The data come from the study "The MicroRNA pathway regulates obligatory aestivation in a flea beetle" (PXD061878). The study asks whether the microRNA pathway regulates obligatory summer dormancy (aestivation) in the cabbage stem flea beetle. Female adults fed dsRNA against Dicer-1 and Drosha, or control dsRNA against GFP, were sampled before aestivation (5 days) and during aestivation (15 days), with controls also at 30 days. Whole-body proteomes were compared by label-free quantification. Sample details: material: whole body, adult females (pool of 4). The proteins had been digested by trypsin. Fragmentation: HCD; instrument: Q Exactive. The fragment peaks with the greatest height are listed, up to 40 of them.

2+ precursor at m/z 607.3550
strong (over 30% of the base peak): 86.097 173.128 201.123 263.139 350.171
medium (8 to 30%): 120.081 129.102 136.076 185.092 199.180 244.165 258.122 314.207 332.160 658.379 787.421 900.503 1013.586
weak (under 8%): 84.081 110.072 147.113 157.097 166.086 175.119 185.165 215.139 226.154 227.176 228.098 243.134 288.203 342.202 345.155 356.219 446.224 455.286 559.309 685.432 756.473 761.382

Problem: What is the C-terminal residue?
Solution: Lysine, symbol K.

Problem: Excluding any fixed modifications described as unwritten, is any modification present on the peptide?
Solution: None to report.

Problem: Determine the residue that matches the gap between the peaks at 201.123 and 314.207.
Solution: Taking the difference yields 113.084, in agreement with leucine or isoleucine (L/I), residue mass 113.084.

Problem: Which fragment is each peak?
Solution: 147.113 (y1 +K); 244.165 (y2 +P); 446.224 (y4 +SD); 559.309 (y5 +I); 658.379 (y6 +V); 787.421 (y7 +E); 900.503 (y8 +L); 1013.586 (y9 +I); 201.123 (b2 +SI); 314.207 (b3 +I); 129.102 (y1-H2O); 226.154 (y2-H2O); 173.128 (a2); 199.180 (internal-II-CO); 215.139 (internal-LE-CO); 227.176 (internal-II); 243.134 (internal-LE); 342.202 (internal-LEV); 356.219 (internal-ILE); 455.286 (internal-ILEV); 84.081 (imm K-NH3); 86.097 (imm L/I)

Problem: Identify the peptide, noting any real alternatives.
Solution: SIILEVISDPK
Assignment confidence: 99%
Other contenders: none in contention

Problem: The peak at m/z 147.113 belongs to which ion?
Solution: Ion: y1. m/z: 147.113. Corresponds to the last residue (K), charge 1+.

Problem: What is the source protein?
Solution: UDP-glucuronosyltransferase (PSYICH_LOCUS7756, A0A9P0GC86), residues 411 to 421.